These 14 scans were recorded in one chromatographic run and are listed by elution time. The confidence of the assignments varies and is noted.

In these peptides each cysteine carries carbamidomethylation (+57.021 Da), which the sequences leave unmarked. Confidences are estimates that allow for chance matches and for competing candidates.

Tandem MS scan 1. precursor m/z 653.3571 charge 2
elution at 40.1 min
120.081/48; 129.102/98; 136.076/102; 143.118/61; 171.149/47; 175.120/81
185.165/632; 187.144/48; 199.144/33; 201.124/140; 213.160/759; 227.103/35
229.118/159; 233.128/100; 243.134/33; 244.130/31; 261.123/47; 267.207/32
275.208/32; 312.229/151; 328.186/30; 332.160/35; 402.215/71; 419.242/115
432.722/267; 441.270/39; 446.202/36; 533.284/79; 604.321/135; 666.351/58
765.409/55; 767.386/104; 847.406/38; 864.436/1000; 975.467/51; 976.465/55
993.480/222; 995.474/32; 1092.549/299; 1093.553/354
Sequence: LVVEPYANPFR via the M+1 peak
Estimated confidence: near certain
Alternatives: none
Fragment matches: immonium F = 120.081, immonium Y = 136.076, int. VV-CO = 171.149, y1 = 175.120, a2 = 185.165, int. VV = 199.144, int. VE-CO = 201.124, b2 = 213.160, int. EP = 227.103, int. VE = 229.118, int. PY-CO = 233.128, int. PY = 261.123, b3 = 312.229, int. VVE = 328.186, int. PYA = 332.160, y3-NH3 = 402.215, y3 = 419.242, y7++ = 432.722, b4 = 441.270, int. PYAN = 446.202, y4 = 533.284, y5 = 604.321, y6 = 767.386, y7-NH3 = 847.406, y7 = 864.436, y8-H2O = 975.467, y8-H2O isotope = 976.465, y8 = 993.480, y9 = 1092.549, y9 isotope = 1093.553

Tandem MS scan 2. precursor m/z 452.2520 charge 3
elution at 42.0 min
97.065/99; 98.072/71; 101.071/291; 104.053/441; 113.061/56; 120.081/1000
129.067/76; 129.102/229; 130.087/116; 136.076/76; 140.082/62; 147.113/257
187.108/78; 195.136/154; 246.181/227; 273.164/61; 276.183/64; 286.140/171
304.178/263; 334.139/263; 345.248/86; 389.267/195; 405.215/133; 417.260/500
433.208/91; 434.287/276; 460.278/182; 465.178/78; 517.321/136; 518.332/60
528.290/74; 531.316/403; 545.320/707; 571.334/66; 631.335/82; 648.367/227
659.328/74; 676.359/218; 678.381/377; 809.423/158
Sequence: RFIQMFADVVK via the M+1 peak
Estimated confidence: near certain
Alternatives: none
Fragment matches: immonium Q = 101.071, immonium M = 104.053, immonium F = 120.081, y1-H2O = 129.102, y1-NH3 = 130.087, y1 = 147.113, y2 = 246.181, b4++ = 273.164, a2 = 276.183, int. ADV = 286.140, b2 = 304.178, int. FAD = 334.139, y3 = 345.248, a3 = 389.267, y7++ = 405.215, b3 = 417.260, int. FADV = 433.208, y4 = 460.278, int. MFAD = 465.178, a4 = 517.321, b4-NH3 = 528.290, y5 = 531.316, b4 = 545.320, a5 = 648.367, b5-NH3 = 659.328, b5 = 676.359, y6 = 678.381, y7 = 809.423

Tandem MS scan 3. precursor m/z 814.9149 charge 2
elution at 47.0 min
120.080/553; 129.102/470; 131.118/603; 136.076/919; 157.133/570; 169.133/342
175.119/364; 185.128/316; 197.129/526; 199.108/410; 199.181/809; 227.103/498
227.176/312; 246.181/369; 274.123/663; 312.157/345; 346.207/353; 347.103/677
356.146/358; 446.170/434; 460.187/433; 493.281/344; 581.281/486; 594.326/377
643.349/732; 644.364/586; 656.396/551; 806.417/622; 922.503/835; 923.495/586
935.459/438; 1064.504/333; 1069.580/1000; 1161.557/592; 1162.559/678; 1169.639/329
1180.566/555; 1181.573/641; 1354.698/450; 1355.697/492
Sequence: LCGEVFGSALTFGAAK via the M+1 peak
Estimated confidence: very likely
Alternatives: none
Fragment matches: immonium F = 120.080, y1-H2O = 129.102, b2 = 274.123, y4 = 346.207, int. CGE = 347.103, int. CGEV = 446.170, b4 = 460.187, y5 = 493.281, y6 = 594.326, y10 = 922.503, y11 = 1069.580, y14 = 1354.698, y14 isotope = 1355.697

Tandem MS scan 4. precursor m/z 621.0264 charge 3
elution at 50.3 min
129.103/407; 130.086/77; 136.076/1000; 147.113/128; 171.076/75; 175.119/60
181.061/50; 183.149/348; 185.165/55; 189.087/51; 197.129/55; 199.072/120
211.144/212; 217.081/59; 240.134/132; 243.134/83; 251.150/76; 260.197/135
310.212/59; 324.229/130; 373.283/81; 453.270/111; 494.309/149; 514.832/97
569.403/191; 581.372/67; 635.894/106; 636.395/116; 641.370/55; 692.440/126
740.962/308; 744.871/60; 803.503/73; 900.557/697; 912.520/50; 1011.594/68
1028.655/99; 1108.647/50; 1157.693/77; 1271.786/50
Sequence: ESYPILEKPSFPVILK via the M+1 peak
Estimated confidence: near certain
Alternatives: none
Fragment matches: y1-H2O = 129.103, y1-NH3 = 130.086, immonium Y = 136.076, y1 = 147.113, int. PI-CO = 183.149, a2 = 189.087, int. PV = 197.129, b2-H2O = 199.072, int. PI = 211.144, b2 = 217.081, int. LE = 243.134, y2 = 260.197, int. PVI = 310.212, int. PIL = 324.229, y3 = 373.283, int. PILE = 453.270, y13+++ = 494.309, y9++ = 514.832, y5 = 569.403, y11++ = 635.894, y11++ isotope = 636.395, int. PSFPVI = 641.370, y12++ = 692.440, y13++ = 740.962, y7 = 803.503, y8 = 900.557, y9 = 1028.655, y10 = 1157.693

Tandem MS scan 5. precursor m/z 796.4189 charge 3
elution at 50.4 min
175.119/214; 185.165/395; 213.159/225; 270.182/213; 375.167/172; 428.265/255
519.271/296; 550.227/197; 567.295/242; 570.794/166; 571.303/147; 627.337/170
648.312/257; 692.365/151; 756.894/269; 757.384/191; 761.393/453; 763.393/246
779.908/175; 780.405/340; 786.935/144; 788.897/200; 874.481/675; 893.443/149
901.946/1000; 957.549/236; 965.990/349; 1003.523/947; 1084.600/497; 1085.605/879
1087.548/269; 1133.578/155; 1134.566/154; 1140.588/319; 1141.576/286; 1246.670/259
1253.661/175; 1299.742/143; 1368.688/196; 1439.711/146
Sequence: VLGWKPEHADLHEIIESAWR via the M+1 peak
Estimated confidence: near certain
Alternatives: none
Fragment matches: y1 = 175.119, a2 = 185.165, b2 = 213.159, b3 = 270.182, y4 = 519.271, int. PEHAD = 550.227, b10++ = 567.295, y9++ = 570.794, y10++ = 627.337, y5 = 648.312, b12++ = 692.365, b13++ = 756.894, y6 = 761.393, y13++ = 788.897, y7 = 874.481, y15-NH3++ = 893.443, y15++ = 901.946, y16++ = 965.990, y8 = 1003.523, y18++ = 1087.548, b10 = 1133.578, y9 = 1140.588, b11 = 1246.670, y10 = 1253.661, y11 = 1368.688, y12 = 1439.711

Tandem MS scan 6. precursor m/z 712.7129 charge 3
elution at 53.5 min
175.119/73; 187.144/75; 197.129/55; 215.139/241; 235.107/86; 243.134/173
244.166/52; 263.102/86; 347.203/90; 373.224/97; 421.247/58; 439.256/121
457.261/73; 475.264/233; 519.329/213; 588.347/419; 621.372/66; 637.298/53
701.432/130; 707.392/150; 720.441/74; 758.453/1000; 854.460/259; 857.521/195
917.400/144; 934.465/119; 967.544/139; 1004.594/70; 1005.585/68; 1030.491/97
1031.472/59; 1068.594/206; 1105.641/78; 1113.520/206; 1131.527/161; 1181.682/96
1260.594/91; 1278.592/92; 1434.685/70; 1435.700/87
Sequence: FDTLTSHDITFVGIIQTAR via the M+1 peak
Estimated confidence: near certain
Alternatives: none
Fragment matches: y1 = 175.119, int. TL-CO = 187.144, int. TL-H2O = 197.129, int. TL = 215.139, a2 = 235.107, b2 = 263.102, y3 = 347.203, y4 = 475.264, y5 = 588.347, y6 = 701.432, y7 = 758.453, y8 = 857.521, b8 = 917.400, y9 = 1004.594, b9 = 1030.491, y10 = 1105.641, b10-H2O = 1113.520, b10 = 1131.527, b11-H2O = 1260.594, b11 = 1278.592, b13 = 1434.685, b13 isotope = 1435.700

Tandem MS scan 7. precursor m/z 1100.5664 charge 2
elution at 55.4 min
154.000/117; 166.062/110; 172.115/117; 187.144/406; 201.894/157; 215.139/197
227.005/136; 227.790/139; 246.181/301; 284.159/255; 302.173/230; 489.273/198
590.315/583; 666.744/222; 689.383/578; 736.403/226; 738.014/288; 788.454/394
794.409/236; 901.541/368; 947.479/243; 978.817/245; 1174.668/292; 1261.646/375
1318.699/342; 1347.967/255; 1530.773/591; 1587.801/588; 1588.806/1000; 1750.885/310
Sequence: TLSFYGPDGSCILVVTAGDVK via the M+1 peak
Estimated confidence: very likely
Alternatives: none
Fragment matches: a2 = 187.144, b2 = 215.139, y2 = 246.181, b3-H2O = 284.159, b3 = 302.173, y5 = 489.273, y6 = 590.315, y7 = 689.383, y8 = 788.454, y16++ = 794.409, y9 = 901.541, y11 = 1174.668, y13 = 1318.699, y15 = 1530.773, y16 = 1587.801, y16 isotope = 1588.806, y17 = 1750.885

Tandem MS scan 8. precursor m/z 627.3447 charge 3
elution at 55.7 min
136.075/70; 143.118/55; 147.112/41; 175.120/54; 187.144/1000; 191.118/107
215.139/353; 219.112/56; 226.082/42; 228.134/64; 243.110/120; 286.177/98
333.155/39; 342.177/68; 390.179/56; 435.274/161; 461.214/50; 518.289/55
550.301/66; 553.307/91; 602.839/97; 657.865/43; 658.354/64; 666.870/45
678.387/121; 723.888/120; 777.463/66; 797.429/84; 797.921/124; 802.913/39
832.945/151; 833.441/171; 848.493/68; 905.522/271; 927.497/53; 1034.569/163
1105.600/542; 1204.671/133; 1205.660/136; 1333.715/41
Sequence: TLAFNQVAEGAVKDFIR via the M+1 peak
Estimated confidence: near certain
Alternatives: none
Fragment matches: y1 = 175.120, a2 = 187.144, int. AF-CO = 191.118, b2 = 215.139, int. AF = 219.112, int. QV = 228.134, int. NQ = 243.110, b3 = 286.177, int. AFN = 333.155, int. NQV = 342.177, int. FNQ = 390.179, y3 = 435.274, int. AFNQ = 461.214, y4 = 550.301, y10++ = 553.307, y11++ = 602.839, y12-H2O++ = 657.865, y12-NH3++ = 658.354, y12++ = 666.870, y5 = 678.387, y13++ = 723.888, y6 = 777.463, y14++ = 797.429, y15++ = 832.945, y15++ isotope = 833.441, y7 = 848.493, y8 = 905.522, y9 = 1034.569, y10 = 1105.600, y11 = 1204.671

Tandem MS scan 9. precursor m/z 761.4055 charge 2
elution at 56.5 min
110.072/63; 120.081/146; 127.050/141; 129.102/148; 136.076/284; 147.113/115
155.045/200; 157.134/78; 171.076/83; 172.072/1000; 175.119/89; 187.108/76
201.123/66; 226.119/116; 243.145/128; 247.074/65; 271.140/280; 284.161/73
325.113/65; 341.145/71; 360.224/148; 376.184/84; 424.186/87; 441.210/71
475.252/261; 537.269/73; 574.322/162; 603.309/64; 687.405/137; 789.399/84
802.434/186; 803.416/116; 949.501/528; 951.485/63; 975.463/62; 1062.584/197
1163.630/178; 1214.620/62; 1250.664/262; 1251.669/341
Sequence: GNVSTIFDLVDNVK via the M+1 peak
Estimated confidence: near certain
Alternatives: none
Fragment matches: immonium F = 120.081, y1-H2O = 129.102, y1 = 147.113, b2-NH3 = 155.045, b2 = 172.072, int. VS = 187.108, a3 = 243.145, b3 = 271.140, b4-NH3 = 341.145, y3 = 360.224, int. IFD = 376.184, b5-H2O = 441.210, y4 = 475.252, y5 = 574.322, y6 = 687.405, y7 = 802.434, y8 = 949.501, y9 = 1062.584, y10 = 1163.630, y11 = 1250.664, y11 isotope = 1251.669

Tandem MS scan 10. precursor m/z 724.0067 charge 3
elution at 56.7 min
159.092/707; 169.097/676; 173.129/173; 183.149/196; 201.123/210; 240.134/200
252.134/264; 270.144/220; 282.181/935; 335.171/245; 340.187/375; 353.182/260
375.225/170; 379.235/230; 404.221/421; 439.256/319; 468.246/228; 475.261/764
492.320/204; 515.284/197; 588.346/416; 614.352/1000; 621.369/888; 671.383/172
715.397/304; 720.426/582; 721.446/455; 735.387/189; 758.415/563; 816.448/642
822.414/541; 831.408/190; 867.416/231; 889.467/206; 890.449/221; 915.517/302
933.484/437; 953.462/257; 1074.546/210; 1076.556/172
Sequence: SGDWLEYGWCVTTPAALDK via the M+1 peak
Estimated confidence: very likely
Alternatives: none
Fragment matches: immonium W = 159.092, int. PAA = 240.134, int. TPA-H2O = 252.134, int. TPA = 270.144, y3 = 375.225, int. PAALD = 468.246, y6 = 614.352, y7 = 715.397, y8 = 816.448, y9 = 915.517

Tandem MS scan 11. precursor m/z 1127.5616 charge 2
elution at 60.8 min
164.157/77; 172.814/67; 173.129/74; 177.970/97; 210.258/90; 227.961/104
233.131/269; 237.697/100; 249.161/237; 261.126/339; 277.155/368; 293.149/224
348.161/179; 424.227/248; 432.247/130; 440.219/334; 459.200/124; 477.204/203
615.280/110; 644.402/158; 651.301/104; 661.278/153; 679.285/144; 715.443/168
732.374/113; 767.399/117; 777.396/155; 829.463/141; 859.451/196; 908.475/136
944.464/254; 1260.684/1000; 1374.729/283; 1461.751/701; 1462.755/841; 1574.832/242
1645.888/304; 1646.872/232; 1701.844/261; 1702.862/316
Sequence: M(+15.99)LSEMAISNPEAFTALVDVAK via the M+1 peak
Estimated confidence: near certain
Alternatives: none
Fragment matches: a2 = 233.131, b2 = 261.126, b3 = 348.161, y4 = 432.247, b4 = 477.204, b6-CH4SO = 615.280, y6 = 644.402, b6-H2O = 661.278, b6 = 679.285, y7 = 715.443, y18-H2O++ = 944.464, y12 = 1260.684, y13 = 1374.729, y14 = 1461.751, y14 isotope = 1462.755, y15 = 1574.832, y16 = 1645.888

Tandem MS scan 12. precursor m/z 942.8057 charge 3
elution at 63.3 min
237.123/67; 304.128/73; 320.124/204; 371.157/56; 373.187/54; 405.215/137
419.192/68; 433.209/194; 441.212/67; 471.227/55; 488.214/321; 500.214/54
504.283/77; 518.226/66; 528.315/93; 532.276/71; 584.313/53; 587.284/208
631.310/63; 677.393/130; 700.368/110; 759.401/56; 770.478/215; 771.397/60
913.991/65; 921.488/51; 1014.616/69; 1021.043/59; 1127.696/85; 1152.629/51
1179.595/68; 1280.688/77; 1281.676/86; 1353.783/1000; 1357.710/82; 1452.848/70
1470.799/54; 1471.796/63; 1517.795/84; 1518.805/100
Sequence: YTGFADMDVAN(+0.98)AVLGGEHGVM(+15.99)LTILSK
Estimated confidence: long shot
Alternatives: YTGFADMDVANAVLGGEHGVM(+15.99)LTILSK via the M+1 peak, long shot
Deamidation and a 13C precursor both add about 1 Da.
Fragment matches, taking the likeliest candidate: a2 = 237.123, b3-H2O = 304.128, y18++ = 913.991, y20++ = 1021.043, y23++ = 1179.595, y13 = 1357.710, y14 = 1470.799, y14 isotope = 1471.796

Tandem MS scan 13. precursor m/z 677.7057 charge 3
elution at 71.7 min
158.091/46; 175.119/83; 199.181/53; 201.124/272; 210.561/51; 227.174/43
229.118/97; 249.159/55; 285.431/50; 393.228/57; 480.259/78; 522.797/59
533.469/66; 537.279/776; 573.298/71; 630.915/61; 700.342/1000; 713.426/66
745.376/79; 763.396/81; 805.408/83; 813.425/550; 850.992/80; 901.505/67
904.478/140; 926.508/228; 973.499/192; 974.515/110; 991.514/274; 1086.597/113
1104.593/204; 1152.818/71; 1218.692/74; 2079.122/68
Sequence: DIYGDKLVSILLYGSFAR via the M+1 peak
Estimated confidence: near certain
Alternatives: none
Fragment matches: y1-NH3 = 158.091, y1 = 175.119, int. IL-CO = 199.181, a2 = 201.124, int. IL = 227.174, b2 = 229.118, y3 = 393.228, y4 = 480.259, y5 = 537.279, y6 = 700.342, b7 = 805.408, y7 = 813.425, y16++ = 901.505, b8 = 904.478, y8 = 926.508, b9-H2O = 973.499, b9 = 991.514, b10-H2O = 1086.597, b10 = 1104.593

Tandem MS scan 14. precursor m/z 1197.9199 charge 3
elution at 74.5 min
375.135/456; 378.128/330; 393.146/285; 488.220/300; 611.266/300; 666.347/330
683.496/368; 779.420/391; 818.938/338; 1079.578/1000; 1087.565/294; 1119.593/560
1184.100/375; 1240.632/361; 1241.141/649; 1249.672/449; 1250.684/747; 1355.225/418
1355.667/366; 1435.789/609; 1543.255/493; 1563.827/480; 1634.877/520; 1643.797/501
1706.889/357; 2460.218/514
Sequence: TGM(+15.99)SIDDFDLIEANEAFAAQSVAVGKDLGFDLSK via the M+1 peak
Estimated confidence: very likely
Alternatives: none
Fragment matches: b4-H2O = 375.135, int. DDF = 378.128, b4 = 393.146, b5-H2O = 488.220, y6 = 666.347, y7 = 779.420, y10 = 1079.578, y22++ = 1119.593, y23++ = 1184.100, y24++ = 1240.632, y24++ isotope = 1241.141, y12 = 1249.672, y12 isotope = 1250.684, y14 = 1435.789, y29++ = 1543.255, y15 = 1563.827, y16 = 1634.877

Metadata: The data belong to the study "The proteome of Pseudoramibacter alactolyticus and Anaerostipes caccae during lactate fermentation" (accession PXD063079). The study's record names Anaerostipes caccae and Pseudoramibacter alactolyticus. Proteomics of the chain-elongating bacteria Pseudoramibacter alactolyticus and Anaerostipes caccae grown on lactate with added acetate. For P. alactolyticus, the effect of leaving out acetate on the soluble proteome was also tested by comparing cultures grown on lactate with and without acetate. The sample: material: cells; time: mid-exponential phase. Digestion of the proteins employed trypsin. The fragmentation method was HCD, and the measurements were made on Q Exactive.